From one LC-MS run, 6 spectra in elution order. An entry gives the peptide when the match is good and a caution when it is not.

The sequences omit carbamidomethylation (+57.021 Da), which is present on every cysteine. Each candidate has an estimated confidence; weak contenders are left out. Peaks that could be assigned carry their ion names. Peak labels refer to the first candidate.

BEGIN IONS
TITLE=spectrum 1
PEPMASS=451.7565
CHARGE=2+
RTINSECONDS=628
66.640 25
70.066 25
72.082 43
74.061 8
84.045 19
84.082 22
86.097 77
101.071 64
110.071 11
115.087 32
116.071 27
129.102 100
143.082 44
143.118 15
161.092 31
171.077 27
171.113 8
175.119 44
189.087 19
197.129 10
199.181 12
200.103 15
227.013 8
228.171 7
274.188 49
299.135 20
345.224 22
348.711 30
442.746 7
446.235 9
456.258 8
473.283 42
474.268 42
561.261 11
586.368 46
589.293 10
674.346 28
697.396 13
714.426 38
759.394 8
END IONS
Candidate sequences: unknown
Precursor neutral mass: 901.498 Da

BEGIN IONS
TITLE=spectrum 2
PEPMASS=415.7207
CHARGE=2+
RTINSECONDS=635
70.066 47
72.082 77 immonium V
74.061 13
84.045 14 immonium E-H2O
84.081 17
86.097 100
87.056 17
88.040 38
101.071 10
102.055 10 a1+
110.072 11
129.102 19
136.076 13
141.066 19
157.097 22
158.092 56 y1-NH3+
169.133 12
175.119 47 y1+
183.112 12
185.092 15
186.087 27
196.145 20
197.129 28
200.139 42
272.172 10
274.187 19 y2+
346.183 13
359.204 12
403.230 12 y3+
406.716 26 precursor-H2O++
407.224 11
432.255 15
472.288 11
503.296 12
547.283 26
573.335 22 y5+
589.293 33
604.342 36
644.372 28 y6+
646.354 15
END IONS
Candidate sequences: {"EGAVAEVR": 0.30, "QLGEEVR": 0.25, "QIDAEVR": 0.20, "SPVDGSLR": 0.10}
The fragments do not clearly separate these candidates.
Precursor neutral mass: 829.427 Da

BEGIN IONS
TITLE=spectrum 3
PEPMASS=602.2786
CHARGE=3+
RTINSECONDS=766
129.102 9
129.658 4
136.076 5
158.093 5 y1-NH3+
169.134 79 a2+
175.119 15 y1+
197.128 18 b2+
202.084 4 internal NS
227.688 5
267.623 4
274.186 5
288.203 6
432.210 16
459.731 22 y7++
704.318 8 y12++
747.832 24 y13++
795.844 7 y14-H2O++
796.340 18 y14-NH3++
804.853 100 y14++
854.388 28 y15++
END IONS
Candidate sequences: {"PVNSASSEDAWSENRR": 0.90}
Error: +0.2 ppm
Matched intensity: 86%
Precursor neutral mass: 1803.814 Da

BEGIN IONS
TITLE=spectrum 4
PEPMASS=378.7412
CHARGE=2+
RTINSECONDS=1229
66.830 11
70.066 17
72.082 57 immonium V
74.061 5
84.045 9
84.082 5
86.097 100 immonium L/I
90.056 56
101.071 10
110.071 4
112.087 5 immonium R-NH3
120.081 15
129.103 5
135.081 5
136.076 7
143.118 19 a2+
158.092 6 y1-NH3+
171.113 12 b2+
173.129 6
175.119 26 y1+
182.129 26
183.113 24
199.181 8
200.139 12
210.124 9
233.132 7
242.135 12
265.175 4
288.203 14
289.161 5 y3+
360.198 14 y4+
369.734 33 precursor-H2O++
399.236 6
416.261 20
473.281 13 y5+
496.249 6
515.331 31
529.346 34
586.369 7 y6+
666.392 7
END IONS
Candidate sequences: {"VAILAGGR": 0.60, "VALIGAGR": 0.15, "VALLGQR": 0.10}
The fragments do not clearly separate these candidates.
Precursor neutral mass: 755.468 Da

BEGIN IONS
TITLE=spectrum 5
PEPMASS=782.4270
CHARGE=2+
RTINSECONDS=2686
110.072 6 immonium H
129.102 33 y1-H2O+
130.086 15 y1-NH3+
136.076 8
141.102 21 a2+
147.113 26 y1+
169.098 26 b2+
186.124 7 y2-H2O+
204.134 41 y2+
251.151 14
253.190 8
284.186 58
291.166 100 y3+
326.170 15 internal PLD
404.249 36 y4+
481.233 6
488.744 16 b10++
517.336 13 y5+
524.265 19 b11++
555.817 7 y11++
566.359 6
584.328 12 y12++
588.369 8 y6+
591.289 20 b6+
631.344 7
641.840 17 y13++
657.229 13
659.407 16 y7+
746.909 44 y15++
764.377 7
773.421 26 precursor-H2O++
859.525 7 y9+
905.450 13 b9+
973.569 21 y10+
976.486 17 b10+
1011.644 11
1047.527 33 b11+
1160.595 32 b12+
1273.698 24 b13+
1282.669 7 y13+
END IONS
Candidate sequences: {"APLDGHNSLAALISGK": 0.90}
Error: -1.4 ppm
Matched intensity: 83%
Precursor neutral mass: 1562.839 Da

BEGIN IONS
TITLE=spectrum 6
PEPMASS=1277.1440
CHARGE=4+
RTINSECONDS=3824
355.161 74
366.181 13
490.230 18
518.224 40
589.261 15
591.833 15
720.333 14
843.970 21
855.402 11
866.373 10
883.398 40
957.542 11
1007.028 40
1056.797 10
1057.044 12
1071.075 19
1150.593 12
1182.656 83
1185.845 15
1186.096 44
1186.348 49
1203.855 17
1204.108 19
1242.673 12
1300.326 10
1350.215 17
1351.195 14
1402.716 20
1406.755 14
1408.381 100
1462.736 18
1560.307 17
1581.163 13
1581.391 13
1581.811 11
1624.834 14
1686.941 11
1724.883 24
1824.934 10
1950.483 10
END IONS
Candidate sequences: none found
Precursor neutral mass: 5104.547 Da

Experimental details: The sample is from Myxococcus xanthus DK 1622. The sample was digested using trypsin. Which instrument? Q Exactive.